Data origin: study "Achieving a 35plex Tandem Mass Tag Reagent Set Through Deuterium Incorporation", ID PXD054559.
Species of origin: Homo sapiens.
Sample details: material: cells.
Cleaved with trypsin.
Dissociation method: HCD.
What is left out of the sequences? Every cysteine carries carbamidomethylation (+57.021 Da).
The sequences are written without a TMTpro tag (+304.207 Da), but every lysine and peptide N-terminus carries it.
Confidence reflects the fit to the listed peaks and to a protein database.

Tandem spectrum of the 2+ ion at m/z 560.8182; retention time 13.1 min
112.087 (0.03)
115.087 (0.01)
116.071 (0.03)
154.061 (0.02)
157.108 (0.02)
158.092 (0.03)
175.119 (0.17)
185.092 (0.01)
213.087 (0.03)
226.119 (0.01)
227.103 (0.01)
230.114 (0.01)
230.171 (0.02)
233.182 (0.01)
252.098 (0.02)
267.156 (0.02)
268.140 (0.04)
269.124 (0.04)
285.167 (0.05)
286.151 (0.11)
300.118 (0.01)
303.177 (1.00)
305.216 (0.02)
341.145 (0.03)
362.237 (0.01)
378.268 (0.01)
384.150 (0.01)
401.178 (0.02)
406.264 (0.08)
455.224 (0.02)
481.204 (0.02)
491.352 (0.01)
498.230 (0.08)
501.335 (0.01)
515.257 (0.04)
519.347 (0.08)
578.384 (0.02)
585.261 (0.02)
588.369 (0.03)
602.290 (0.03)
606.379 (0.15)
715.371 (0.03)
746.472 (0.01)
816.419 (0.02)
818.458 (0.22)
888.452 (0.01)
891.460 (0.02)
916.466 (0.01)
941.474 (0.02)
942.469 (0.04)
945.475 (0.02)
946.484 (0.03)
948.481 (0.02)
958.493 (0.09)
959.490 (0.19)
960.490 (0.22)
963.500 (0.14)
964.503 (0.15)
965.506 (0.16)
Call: TLSPDQR
Confidence in the match: 0.95
Other candidates: none
Chemical formula: C41[13C]7H82N12[15N]2O16
Calculated mass: 1119.6209 Da
Precursor error: +0.9 ppm
Explained intensity: 62%
Bond coverage: 5 of 6
Species: Homo sapiens
Measured neutral mass: 1119.622 Da
Order taken from the database: P4-D5
Ion assignments: y1 +R = 175.119; y2 +Q = 303.177; y4 +PD = 515.257; y5 +S = 602.290; y6 +L = 715.371; b1 +T = 406.264; b2 +L = 519.347; b3 +S = 606.379; b5 +PD = 818.458; y1-H2O = 157.108; y1-NH3 = 158.092; y2-H2O = 285.167; y2-NH3 = 286.151; y3-NH3 = 401.178; y4-NH3 = 498.230; y5-NH3 = 585.261; b2-H2O = 501.335; b3-H2O = 588.369; a1 = 378.268; a2 = 491.352; a3 = 578.384; int(SP) = 185.092; int(PD) = 213.087; int(SPD) = 300.118; int(PDQ) = 341.145; Imm-R-NH3 = 112.087; cleaved tag = 305.216